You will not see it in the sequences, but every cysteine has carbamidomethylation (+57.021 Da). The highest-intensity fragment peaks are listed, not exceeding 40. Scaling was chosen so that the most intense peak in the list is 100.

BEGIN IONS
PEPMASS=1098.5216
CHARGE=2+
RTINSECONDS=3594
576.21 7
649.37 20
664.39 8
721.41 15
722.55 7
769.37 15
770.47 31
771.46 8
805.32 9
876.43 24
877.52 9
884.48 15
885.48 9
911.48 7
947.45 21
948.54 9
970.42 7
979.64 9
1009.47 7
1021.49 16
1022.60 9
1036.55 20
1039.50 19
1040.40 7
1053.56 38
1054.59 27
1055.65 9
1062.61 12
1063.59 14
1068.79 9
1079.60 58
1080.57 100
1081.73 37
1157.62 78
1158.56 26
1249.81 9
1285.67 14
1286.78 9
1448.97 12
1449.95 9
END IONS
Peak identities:
576.21 y5
805.32 y7
876.43 y8
947.45 y9
1157.62 y11
1285.67 y12
911.48 b9
1039.50 b10
1249.81 b12
1021.49 b10-H2O
877.52 y8 M+1
948.54 y9 M+1
1022.60 b10-H2O M+1
1040.40 b10 M+1
1158.56 y11 M+1
1286.78 y12 M+1
Top candidate: LSAAGYGQYQPIAANDSAENR 0.90
Modifications: none | Chemical formula: C93H142N28O34 | Calculated mass: 2195.0243 Da | Precursor error: +2.0 ppm | Bond coverage: 6 of 20 | Protein match: Chemotaxis protein MotB (MXAN_0855, Q1DE07) | Protein positions: 234-254 | Species: Myxococcus xanthus | Cleavage: one end was not made by the enzyme

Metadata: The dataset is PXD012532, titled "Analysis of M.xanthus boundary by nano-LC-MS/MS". organism=Myxococcus xanthus DK 1622. Sample details: strain: DK1622; material: colony cells from interaction zone; medium: CTT agar (1.5%); pairing: wild type with wild type (non-boundary); genotype: wild type. Digestion was done with trypsin. The measurements used LTQ Orbitrap Velos as the mass spectrometer and CID for fragmentation. Fragment tolerance: 0.5 m/z.